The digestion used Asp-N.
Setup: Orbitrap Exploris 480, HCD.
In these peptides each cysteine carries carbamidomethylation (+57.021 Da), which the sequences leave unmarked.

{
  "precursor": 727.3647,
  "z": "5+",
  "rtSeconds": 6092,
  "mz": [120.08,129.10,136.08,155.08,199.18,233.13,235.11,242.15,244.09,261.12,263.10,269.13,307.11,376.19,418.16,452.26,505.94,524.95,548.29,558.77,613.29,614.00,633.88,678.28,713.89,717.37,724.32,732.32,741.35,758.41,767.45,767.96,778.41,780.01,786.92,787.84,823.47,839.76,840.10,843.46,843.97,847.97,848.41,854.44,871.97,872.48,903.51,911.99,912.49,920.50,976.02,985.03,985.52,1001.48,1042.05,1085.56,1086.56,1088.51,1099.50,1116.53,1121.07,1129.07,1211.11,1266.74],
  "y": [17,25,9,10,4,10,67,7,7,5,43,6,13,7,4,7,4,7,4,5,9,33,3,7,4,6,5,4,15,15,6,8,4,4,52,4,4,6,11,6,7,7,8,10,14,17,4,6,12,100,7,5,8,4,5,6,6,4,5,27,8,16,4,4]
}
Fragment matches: 307.11 y2 +CQ, 548.29 y4 +KI, 903.51 y7 +IKN, 452.26 y7^2, 758.41 y12^2, 505.94 y12^3, 786.92 y13^2 +G, 524.95 y13^3, 843.46 y14^2 +I, 871.97 y15^2 +G, 920.50 y16^2 +P, 614.00 y16^3, 1042.05 y18^2 +NE, 1085.56 y19^2 +S, 1129.07 y20^2 +S, 839.76 y22^3 +PY, 263.10 b2 +DF, 376.19 b3 +L, 717.37 b6 +QGR, 848.41 b7 +M, 1116.53 b10 +PGN, 558.77 b10^2, 778.41 y13-NH3^2, 911.99 y16-NH3^2, 976.02 y17-H2O^2, 1099.50 b10-NH3, 235.11 a2, 155.08 PG internal, 233.13 PY-CO internal, 242.15 LQ internal, 244.09 NE internal, 261.12 PY internal, 269.13 PGN internal, 418.16 SSNE internal, 678.28 PYSSNE internal, 120.08 Imm-F, 136.08 Imm-Y, 840.10 y22^3 isotope, 843.97 y14^2 isotope, 872.48 y15^2 isotope, 912.49 y16-NH3^2 isotope
Proposed peptide: DFLQGRMPGNPYSSNEPGIGPLMRDIKNKICQ 99%
Modifications: only the fixed ones; Calculated mass: 3631.7698 Da; Mass error: +4.8 ppm; Backbone bonds with an ion: 16 of 31; Observed mass: 3631.787 Da